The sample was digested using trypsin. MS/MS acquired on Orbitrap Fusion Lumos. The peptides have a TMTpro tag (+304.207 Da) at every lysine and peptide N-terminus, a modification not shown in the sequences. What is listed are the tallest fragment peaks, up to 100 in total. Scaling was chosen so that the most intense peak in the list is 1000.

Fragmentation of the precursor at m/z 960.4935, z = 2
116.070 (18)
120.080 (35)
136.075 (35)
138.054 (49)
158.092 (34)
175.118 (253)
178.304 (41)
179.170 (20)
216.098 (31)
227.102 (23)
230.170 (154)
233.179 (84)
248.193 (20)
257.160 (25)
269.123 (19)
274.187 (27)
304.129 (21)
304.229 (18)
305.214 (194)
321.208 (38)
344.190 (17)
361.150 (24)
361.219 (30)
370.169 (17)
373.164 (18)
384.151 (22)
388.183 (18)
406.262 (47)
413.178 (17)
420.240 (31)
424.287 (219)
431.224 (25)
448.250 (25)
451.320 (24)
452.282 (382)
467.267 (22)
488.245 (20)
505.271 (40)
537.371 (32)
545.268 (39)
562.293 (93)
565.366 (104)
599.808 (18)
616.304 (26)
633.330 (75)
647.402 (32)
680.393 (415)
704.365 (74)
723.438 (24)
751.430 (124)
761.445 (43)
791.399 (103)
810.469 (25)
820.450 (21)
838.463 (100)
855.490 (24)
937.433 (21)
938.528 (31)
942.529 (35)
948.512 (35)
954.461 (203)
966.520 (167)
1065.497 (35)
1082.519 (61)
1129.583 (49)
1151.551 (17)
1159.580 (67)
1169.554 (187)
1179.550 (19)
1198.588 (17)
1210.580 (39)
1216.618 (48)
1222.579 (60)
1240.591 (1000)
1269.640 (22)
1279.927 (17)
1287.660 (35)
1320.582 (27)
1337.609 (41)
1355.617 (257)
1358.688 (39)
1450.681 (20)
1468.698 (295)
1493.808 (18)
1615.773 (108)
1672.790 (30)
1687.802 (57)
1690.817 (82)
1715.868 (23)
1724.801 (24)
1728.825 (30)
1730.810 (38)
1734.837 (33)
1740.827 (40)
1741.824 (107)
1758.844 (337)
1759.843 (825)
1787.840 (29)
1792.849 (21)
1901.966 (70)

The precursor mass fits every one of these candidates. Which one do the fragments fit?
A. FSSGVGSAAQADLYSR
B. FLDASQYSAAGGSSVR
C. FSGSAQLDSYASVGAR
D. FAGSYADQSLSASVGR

Best fit: B
The matched b and y ions number 3 for A, 25 for B, 3 for C and 3 for D.

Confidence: near certain, 99%
Fragment matches: {"immonium F": 120.08, "immonium Y": 136.08, "y1-NH3": 158.09, "y1": 175.12, "internal SQ": 216.10, "y2-NH3": 257.16, "y2": 274.19, "whole tag": 305.21, "y3-NH3": 344.19, "y3": 361.22, "a1": 424.29, "y4-NH3": 431.22, "y4": 448.25, "b1": 452.28, "y5-NH3": 488.25, "y5": 505.27, "a2": 537.37, "y6-NH3": 545.27, "y6": 562.29, "b2": 565.37, "y7-NH3": 616.30, "y7": 633.33, "b3": 680.39, "y8": 704.37, "a4": 723.44, "b4": 751.43, "y9": 791.40, "a5": 810.47, "b5-H2O": 820.45, "b5": 838.46, "y10-NH3": 937.43, "a6": 938.53, "b6-H2O": 948.51, "y10": 954.46, "b6": 966.52, "y11-NH3": 1065.50, "y11": 1082.52, "b7": 1129.58, "y12-H2O": 1151.55, "y12": 1169.55, "b8": 1216.62, "y13-H2O": 1222.58, "y13": 1240.59, "b9-H2O": 1269.64, "b9": 1287.66, "y14-H2O": 1337.61, "y14": 1355.62, "b10": 1358.69, "y15-H2O": 1450.68, "y15": 1468.70, "b15-NH3": 1728.83}